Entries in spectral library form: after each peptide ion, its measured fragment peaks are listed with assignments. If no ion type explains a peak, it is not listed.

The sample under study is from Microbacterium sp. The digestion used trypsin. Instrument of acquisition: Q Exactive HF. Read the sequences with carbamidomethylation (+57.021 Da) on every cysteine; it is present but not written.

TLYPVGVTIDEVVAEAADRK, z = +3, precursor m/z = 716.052
187.144   100.0 <a2> / 197.128   12.0 <b2-H2O> / 215.139   63.2 <b2> / 233.130   3.4 <internal YP-CO>
245.077   2.8 <internal DE> / 254.150   15.4 <internal PVG> / 258.144   3.7 <internal GVT> / 261.123   7.6 <internal YP>
303.214   12.4 <y2> / 353.219   8.9 <internal PVGV> / 454.264   6.7 <internal PVGVT> / 489.277   7.7 <y4>
560.313   9.8 <y5> / 682.372   2.6 <y19(3+)> / 689.360   9.5 <y6> / 760.395   20.6 <y7>
859.453   13.8 <y8> / 958.528   4.0 <y9> / 1087.563   7.7 <y10> / 1202.603   13.8 <y11>
1203.603   14.7 <y11 M+1> / 1315.689   4.2 <y12> / 1416.728   12.6 <y13> / 1417.743   15.2 <y13 M+1>
Confidence: 99%

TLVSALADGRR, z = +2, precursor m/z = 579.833
86.097   67.0 <imm(L/I)> / 112.088   16.4 <imm(R-NH3)> / 175.119   58.9 <y1> / 187.144   100.0 <a2>
197.129   6.6 <b2-H2O> / 215.139   92.2 <b2> / 314.209   8.3 <b3> / 388.241   29.8 <y3>
557.274   6.8 <y5-NH3> / 741.395   5.9 <y7-NH3> / 827.446   18.5 <y8-H2O> / 927.501   7.6 <y9-NH3>
Confidence: 99%

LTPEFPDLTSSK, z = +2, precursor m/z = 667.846
120.081   23.2 <imm(F)> / 129.102   9.9 <y1-H2O> / 147.112   10.0 <y1> / 187.144   53.6 <a2>
199.107   50.0 <internal TP> / 215.139   27.2 <b2> / 227.102   100.0 <internal PE> / 321.176   6.1 <y3>
374.171   25.2 <internal PEF> / 747.386   62.0 <y7> / 894.457   48.5 <y8> / 1005.490   5.7 <y9-H2O>
1023.497   19.5 <y9> / 1120.554   22.0 <y10>
Confidence: 99%